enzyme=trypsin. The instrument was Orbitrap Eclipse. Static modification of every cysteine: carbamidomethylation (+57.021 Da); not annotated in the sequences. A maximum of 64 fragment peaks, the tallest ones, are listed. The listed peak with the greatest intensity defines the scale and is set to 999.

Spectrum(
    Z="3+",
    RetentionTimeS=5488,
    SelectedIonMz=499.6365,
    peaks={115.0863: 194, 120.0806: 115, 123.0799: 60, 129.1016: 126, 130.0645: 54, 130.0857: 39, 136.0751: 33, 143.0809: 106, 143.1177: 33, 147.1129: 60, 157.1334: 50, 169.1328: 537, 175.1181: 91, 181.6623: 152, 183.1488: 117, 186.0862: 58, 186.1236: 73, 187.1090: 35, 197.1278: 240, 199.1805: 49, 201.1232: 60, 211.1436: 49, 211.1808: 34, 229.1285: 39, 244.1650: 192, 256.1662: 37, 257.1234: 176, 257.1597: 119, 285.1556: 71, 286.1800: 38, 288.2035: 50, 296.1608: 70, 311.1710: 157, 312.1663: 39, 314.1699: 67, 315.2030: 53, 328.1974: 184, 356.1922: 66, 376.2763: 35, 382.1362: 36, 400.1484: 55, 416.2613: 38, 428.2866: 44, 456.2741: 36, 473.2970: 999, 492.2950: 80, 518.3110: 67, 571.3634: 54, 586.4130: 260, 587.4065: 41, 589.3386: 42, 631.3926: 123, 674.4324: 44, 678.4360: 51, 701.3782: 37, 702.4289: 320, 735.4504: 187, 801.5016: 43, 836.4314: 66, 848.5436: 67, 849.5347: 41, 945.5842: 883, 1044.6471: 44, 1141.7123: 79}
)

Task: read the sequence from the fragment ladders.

Precursor m/z 499.6365, charge 3+, neutral mass 1495.888 Da.

From a start of water plus a proton (19.018), the y ions read from the C-terminal end:
y1 147.1129: +128.0951 = K
y2 244.1650: +97.0521 = P
y3 315.2030: +71.0380 = A
y4 428.2866: +113.0836 = L/I
y6 678.4360: +250.1494 = a gap, perhaps H + L/I
y7 735.4504: +57.0144 = G
y8 848.5436: +113.0932 = L/I
y9 945.5842: +97.0406 = P
y10 1044.6471: +99.0629 = V
y11 1141.7123: +97.0652 = P
Taking the last y ion from MH+ leaves 355.18 = residues not identified by this step

b ions in order from the N-terminus, measured from a proton (1.007):
b2 143.0809: +142.0736 = tentatively A + A
b 257.1234: +114.0425 = tentatively N, or G + G
b 356.1922: +99.0688 = V

The steps fix (142.0736 Da)(114.0425 Da)VPVPLG(250.1494 Da)LAPK, where a mass stands for residues that they leave open. Each L may be isoleucine.

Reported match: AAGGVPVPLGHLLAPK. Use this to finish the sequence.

AA accounts for the 142.0736 gap (calc. 142.074).
GG accounts for the 114.0425 gap (calc. 114.043).
HL accounts for the 250.1494 gap (calc. 250.143).
Total: 1495.887 Da calculated, 1495.888 Da from the precursor.

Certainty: 99%
Assigned peaks: {"147.1129": "y1", "244.1650": "y2", "315.2030": "y3", "428.2866": "y4", "678.4360": "y6", "735.4504": "y7", "848.5436": "y8", "945.5842": "y9", "473.2970": "y9++", "1044.6471": "y10", "1141.7123": "y11", "571.3634": "y11++", "143.0809": "b2", "257.1234": "b4", "356.1922": "b5", "129.1016": "y1-H2O", "130.0857": "y1-NH3", "416.2613": "y8-NH3++", "115.0863": "a2", "229.1285": "a4", "328.1974": "a5", "169.1328": "int VP-CO", "183.1488": "int PL-CO", "186.0862": "int AGG", "197.1278": "int VP", "211.1436": "int PL", "285.1556": "int AGGV", "311.1710": "int GGVP", "518.3110": "int PLGHL", "631.3926": "int PLGHLL"}